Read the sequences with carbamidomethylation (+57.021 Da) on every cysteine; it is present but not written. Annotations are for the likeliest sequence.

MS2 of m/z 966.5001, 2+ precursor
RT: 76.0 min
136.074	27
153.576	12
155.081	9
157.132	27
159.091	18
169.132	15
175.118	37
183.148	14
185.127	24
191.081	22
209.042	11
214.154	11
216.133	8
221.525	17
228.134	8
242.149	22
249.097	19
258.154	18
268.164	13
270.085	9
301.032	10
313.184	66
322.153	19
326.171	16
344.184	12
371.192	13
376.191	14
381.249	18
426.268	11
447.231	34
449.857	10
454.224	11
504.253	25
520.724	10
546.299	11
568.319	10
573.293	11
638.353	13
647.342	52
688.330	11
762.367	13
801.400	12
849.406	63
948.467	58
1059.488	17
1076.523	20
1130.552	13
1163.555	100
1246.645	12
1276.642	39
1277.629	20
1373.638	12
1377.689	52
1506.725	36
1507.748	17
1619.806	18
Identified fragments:
y1: 175.118
y3: 376.191
y4: 447.231
y5: 546.299
y6: 647.342
y7: 762.367
y8: 849.406
y9: 948.467
y10: 1076.523
y11: 1163.555
y12: 1276.642
y13: 1377.689
y14: 1506.725
y15: 1619.806
b2: 185.127
b3: 313.184
b4: 426.268
y10-NH3: 1059.488
y15-H2O++: 801.400
b6-H2O: 638.353
a2: 157.132
int(LQ-CO): 214.154
int(QV): 228.134
int(LQ): 242.149
int(QLE): 371.192
Candidates, best first:
  ALQLETLSQVSDTVASNR - very strong, 99%
Modified residues: none | Formula: C80H138N24O31 | Calculated mass: 1930.9960 Da | Share of listed intensity explained: 63% | Cleavages seen: 15 of 17 | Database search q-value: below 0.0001 | Source protein: ANTAR domain-containing protein (NITMOv2_1249, A0A0K2GAP7) | Residues: 188-205 | Organism: Nitrospira moscoviensis

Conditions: organism=Nitrospira moscoviensis. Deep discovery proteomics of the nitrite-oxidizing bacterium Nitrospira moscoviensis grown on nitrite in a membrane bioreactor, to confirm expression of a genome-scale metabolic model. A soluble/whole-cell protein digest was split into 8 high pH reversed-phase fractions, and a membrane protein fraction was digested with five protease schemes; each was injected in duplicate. Recorded for this sample: run type: fraction series; strain: M-1; genome: NZ_CP011801.1; material: cells; medium: NOB mineral salts medium with nitrite; setting: membrane bioreactor, steady state; extract: soluble protein fraction, high pH reversed-phase fractionated; fraction: high pH fraction 6. Digestion of the proteins employed trypsin. Spectrometer: Q Exactive.